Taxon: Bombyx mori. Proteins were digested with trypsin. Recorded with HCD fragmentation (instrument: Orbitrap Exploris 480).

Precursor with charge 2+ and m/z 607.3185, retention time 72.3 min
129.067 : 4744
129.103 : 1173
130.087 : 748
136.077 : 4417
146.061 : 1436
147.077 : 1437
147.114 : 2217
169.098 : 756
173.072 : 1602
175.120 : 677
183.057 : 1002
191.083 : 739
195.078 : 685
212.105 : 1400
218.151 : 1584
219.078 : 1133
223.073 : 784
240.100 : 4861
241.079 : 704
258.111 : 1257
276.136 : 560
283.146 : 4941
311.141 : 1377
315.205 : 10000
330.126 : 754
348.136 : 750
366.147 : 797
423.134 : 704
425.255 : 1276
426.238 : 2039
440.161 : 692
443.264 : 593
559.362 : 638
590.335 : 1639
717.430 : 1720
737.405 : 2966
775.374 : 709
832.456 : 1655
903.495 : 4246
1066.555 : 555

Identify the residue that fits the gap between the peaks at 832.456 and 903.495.
The spacing comes out at 71.039. That corresponds to alanine (A), residue mass 71.037.

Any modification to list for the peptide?
No reportable modification.

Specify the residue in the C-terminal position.
Arginine, symbol R.

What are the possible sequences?
1. FYADSAATLVR (near certain)

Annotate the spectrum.
immonium Y at 136.08, y1 at 175.12, a2 at 283.15, b2 at 311.14, y5 at 559.36, y7 at 717.43, y8 at 832.46, y9 at 903.50, y10 at 1066.56

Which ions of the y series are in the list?
y1, y5, y7, y8, y9 and y10.

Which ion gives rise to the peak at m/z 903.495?
Ion: y9. m/z: 903.495. Corresponds to the last 9 residues (ADSAATLVR), charge 1+.

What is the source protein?
Adenylate cyclase (692922, Q2F5T9), residues 49 to 59.